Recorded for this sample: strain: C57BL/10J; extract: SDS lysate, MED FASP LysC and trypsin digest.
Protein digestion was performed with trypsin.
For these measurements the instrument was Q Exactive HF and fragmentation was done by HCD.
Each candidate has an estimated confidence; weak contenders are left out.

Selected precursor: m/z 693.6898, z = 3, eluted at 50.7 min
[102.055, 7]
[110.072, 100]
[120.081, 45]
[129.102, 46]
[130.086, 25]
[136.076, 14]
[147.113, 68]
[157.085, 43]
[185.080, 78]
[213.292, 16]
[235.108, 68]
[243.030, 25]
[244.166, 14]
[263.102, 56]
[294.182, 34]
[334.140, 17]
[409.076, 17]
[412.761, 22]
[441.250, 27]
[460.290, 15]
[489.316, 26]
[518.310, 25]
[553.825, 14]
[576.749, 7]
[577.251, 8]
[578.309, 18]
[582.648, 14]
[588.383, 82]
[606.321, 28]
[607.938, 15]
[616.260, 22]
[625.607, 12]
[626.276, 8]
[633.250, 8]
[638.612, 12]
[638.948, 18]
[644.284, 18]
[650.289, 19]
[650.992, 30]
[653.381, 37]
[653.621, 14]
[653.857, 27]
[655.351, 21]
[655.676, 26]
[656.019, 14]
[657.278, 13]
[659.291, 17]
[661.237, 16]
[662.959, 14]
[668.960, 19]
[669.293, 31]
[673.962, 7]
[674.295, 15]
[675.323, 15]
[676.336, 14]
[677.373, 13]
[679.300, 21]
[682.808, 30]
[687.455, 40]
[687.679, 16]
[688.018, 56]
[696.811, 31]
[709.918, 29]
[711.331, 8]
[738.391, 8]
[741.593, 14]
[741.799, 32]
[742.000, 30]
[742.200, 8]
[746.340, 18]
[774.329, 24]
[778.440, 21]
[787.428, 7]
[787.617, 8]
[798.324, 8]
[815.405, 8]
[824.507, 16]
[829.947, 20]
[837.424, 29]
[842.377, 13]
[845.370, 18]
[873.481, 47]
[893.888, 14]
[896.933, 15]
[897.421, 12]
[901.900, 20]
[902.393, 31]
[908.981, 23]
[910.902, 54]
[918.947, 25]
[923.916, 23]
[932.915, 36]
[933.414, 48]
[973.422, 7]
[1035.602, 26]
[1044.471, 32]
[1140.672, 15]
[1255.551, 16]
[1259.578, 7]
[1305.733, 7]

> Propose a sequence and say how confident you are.
DFASCHLAQAPNHVVVSRK
Certainty: 99%

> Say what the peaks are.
{"110.072": "immonium H", "120.081": "immonium F", "129.102": "y1-H2O", "130.086": "y1-NH3", "147.113": "y1", "235.108": "a2", "263.102": "b2", "334.140": "b3", "412.761": "y7++", "489.316": "y4", "518.310": "y9++", "553.825": "y10++", "582.648": "y16+++", "588.383": "y5", "606.321": "y17+++", "653.381": "y12++", "655.351": "y18+++", "661.237": "b6", "687.455": "y6", "687.679": "prec-H2O+++", "688.018": "prec-NH3+++", "696.811": "b13++", "709.918": "y13++", "746.340": "b14++", "774.329": "b7", "778.440": "y14++", "824.507": "y7", "829.947": "y15++", "845.370": "b8", "873.481": "y16++", "908.981": "y17++", "973.422": "b9", "1035.602": "y9", "1044.471": "b10", "1255.551": "b12", "1305.733": "y12"}